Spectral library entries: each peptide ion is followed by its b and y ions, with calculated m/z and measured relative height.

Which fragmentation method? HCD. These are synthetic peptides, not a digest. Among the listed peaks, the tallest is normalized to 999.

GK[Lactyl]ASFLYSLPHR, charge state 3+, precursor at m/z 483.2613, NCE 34
409.231	999 (y3)
609.347	738 (y5)
772.410	608 (y6)
175.119	383 (y1)
258.145	235 (b2)
522.315	198 (y4)
885.494	181 (y7)
329.182	151 (b3)
205.119	111 (y3++)
312.178	82 (y2)
676.366	73 (b6)
563.282	68 (b5)
1032.562	43 (y8)
416.214	26 (b4)
560.301	22 (y9++)
261.661	20 (y4++)

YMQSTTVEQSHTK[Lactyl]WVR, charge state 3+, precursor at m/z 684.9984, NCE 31
815.913	999 (y13++)
175.119	854 (y1)
761.430	697 (y5)
1242.623	612 (y9)
772.397	579 (y12++)
985.521	575 (y7)
295.111	490 (b2)
1113.580	487 (y8)
621.815	480 (y9++)
671.349	479 (y10++)
660.383	417 (y4)
898.489	375 (y6)
721.873	334 (y11++)
423.170	322 (b3)
460.267	268 (y3)
274.187	221 (y2)
879.942	209 (y14++)
1341.691	177 (y10)
557.294	131 (y8++)
493.264	87 (y7++)
945.462	84 (y15++)
449.748	83 (y6++)
1442.739	31 (y11)
1630.818	14 (y13)

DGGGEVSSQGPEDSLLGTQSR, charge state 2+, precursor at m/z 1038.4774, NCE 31
548.279	999 (y5)
1259.623	999 (y12)
416.141	833 (b5)
1202.601	540 (y11)
515.210	477 (b6)
861.479	443 (y8)
661.363	379 (y6)
1474.713	379 (y14)
1561.745	374 (y15)
262.151	314 (y2)
175.119	261 (y1)
491.257	250 (y4)
976.506	242 (y9)
1387.681	209 (y13)
390.210	205 (y3)
602.242	200 (b7)
817.332	165 (b9)
287.099	110 (b4)
774.447	108 (y7)
694.344	103 (y13++)
874.354	96 (b10)
230.077	75 (b3)
781.376	65 (y15++)
1105.548	62 (y10)
689.274	44 (b8)
1660.814	36 (y16)
1215.476	33 (b13)
601.804	24 (y11++)
830.910	23 (y16++)
1814.804	21 (b19)
1302.508	18 (b14)
971.406	18 (b11)
923.943	14 (y18++)
173.056	9 (b2)

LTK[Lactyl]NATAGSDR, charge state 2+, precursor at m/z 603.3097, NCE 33
791.364	999 (y8)
606.284	594 (y6)
991.480	521 (y9)
677.321	490 (y7)
505.237	345 (y5)
175.119	316 (y1)
434.199	258 (y4)
1092.528	125 (y10)
215.139	105 (b2)
496.244	81 (y9++)
546.768	72 (y10++)
529.298	61 (b4)

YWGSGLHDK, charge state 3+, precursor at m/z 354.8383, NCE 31
357.182	999 (y7++)
569.304	848 (y5)
328.672	771 (y6++)
147.113	668 (y1)
713.358	649 (y7)
399.199	605 (y3)
262.140	413 (y2)
285.156	348 (y5++)
656.336	237 (y6)
350.150	216 (b2)
512.283	112 (y4)
450.222	104 (y8++)
256.645	80 (y4++)
200.103	72 (y3++)
551.225	19 (b5)
664.309	2 (b6)
407.171	2 (b3)